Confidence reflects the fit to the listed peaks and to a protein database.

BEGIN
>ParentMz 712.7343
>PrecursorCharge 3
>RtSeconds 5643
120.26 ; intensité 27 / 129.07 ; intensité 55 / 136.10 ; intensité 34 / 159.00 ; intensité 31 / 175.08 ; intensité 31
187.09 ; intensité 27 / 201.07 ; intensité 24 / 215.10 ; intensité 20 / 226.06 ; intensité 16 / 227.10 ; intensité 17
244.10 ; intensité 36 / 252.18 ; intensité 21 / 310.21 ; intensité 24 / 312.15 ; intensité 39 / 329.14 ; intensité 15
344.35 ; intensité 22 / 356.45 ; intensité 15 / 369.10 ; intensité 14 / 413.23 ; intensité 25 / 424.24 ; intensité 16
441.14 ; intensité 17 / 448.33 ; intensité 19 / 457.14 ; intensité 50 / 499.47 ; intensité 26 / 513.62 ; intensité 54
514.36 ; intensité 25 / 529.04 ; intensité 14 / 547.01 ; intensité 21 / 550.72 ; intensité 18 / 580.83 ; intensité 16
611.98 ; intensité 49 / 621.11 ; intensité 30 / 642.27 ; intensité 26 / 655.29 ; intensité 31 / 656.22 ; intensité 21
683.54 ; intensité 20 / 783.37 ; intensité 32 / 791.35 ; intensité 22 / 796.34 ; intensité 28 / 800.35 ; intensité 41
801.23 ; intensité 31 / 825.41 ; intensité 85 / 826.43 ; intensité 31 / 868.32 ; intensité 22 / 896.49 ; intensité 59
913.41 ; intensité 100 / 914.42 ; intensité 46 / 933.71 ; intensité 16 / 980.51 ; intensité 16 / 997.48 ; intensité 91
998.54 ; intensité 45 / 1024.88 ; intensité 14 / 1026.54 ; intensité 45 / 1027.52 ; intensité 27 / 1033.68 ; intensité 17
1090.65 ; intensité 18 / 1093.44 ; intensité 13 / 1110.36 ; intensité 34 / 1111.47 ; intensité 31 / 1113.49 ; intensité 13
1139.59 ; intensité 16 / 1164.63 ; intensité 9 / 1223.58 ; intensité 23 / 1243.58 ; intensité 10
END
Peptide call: SAN(+0.98)KGMPILLLTALGTIEHR [0.85]
PTMs: deamidation on N3
Formula: C94H162N26O28S
Calculated mass: 2135.1773 Da
Mass error: +1.8 ppm
Share of listed intensity explained: 58%
Measured neutral mass: 2135.181 Da
Annotation: [(159.00, "b2"), (175.08, "y1"), (312.15, "y2"), (344.35, "b7 2+"), (413.23, "y7 2+"), (424.24, "y3-NH3"), (441.14, "y3"), (457.14, "b9 2+"), (499.47, "y9 2+"), (513.62, "b10 2+"), (547.01, "y10-H2O 2+"), (611.98, "b12-H2O 2+ or y11 2+"), (621.11, "b12 2+"), (655.29, "y5"), (800.35, "b8"), (825.41, "y7"), (826.43, "y7 iso1"), (868.32, "y16 2+"), (896.49, "y8"), (913.41, "b9"), (914.42, "b9 iso1"), (980.51, "y9-NH3 or y18-H2O 2+"), (997.48, "y9"), (998.54, "y9 iso1"), (1026.54, "b10"), (1027.52, "b10 iso1"), (1139.59, "b11"), (1223.58, "y11")]

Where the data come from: Enzyme: trypsin. How were the spectra acquired? On Orbitrap Fusion, using HCD. Fragment tolerance: 0.5 m/z.